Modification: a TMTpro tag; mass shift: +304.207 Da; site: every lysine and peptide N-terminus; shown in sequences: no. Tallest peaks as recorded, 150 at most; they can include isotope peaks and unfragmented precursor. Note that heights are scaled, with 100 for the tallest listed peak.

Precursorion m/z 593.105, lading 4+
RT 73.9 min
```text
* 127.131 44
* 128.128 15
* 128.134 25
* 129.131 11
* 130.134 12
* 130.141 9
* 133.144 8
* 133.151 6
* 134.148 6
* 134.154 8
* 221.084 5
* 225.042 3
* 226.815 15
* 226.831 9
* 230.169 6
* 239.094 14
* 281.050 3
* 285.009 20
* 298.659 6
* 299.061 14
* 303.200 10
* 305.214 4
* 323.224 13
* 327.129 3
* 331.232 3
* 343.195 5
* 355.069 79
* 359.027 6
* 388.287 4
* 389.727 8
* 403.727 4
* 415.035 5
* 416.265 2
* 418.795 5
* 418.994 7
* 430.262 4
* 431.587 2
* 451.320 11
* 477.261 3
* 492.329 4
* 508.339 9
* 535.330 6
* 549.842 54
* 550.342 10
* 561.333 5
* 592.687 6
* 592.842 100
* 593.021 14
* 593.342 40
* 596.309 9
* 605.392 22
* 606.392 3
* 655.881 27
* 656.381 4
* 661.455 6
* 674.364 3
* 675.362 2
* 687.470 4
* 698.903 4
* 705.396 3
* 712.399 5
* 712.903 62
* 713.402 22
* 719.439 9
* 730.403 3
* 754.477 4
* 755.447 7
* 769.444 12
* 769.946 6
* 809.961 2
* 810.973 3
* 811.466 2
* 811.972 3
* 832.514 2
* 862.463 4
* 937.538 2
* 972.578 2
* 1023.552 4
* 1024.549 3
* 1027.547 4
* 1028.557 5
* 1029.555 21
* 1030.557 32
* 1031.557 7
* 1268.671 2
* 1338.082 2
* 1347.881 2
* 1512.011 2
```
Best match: KVFDPDNIINPGK [very strong, 99%]
Mods: only the fixed ones | Elemental formula: C90[13C]21H180N20[15N]6O29 | Theoretical neutral mass: 2368.3936 Da | Explained intensity: 43% | Bond coverage: 10 of 12 | Order not shown by the fragments: K1-V2, P5-D6
Fragment ions:
reporter 127.131
reporter 128.128
reporter 128.134
reporter 129.131
reporter 130.134
reporter 130.141
reporter 133.144
reporter 133.151
reporter 134.148
reporter 134.154
y3++ 303.200
whole tag 305.214
internal PDN 327.129
b2++ 418.795
y1+ 451.320
b3++ 492.329
y2+ 508.339
b4++ 549.842
b4++ isotope 550.342
y3+ 605.392
y3+ isotope 606.392
b6++ 655.881
b6++ isotope 656.381
b7++ 712.903
b7++ isotope 713.402
y4+ 719.439
b8++ 769.444
b8++ isotope 769.946
y5+ 832.514

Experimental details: Species of origin: Bdellovibrio bacteriovorus HD100. Sample conditions: strain: HD100 and K-12 MG1655; material: cell pellet; genotype: wild type; medium: Ca/HEPES buffer. The peptides come from proteins digested with trypsin. The instrument in this experiment was Orbitrap Fusion Lumos.